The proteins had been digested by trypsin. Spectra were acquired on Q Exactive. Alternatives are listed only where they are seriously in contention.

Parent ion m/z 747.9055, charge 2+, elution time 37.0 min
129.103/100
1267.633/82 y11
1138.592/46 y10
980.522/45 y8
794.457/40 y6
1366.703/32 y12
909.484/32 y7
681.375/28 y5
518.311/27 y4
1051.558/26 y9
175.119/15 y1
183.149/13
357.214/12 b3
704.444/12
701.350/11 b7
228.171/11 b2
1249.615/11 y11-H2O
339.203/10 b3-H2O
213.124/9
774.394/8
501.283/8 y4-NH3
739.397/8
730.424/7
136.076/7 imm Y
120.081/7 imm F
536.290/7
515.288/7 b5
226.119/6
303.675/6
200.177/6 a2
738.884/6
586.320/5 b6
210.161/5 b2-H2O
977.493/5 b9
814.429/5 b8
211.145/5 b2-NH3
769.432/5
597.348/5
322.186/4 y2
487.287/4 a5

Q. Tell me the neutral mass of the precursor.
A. 1493.796 Da, which is the difference m/z − 1.00728 multiplied by 2.

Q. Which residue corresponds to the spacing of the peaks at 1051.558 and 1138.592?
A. The gap equals 87.034 and corresponds to serine (S), which has a residue mass of 87.032.

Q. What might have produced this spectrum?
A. KVESAADIYPVFR
Match confidence: 0.99

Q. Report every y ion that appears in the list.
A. y1, y2, y4, y5, y6, y7, y8, y9, y10, y11 and y12.

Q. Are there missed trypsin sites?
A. 1, C-terminal to K1.

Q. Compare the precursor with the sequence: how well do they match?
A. Compared with the calculated m/z (747.9012), the error amounts to +5.8 ppm.

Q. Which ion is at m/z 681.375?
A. The ion at m/z 681.375 is y5, corresponding to the last 5 residues (YPVFR), charge 1+.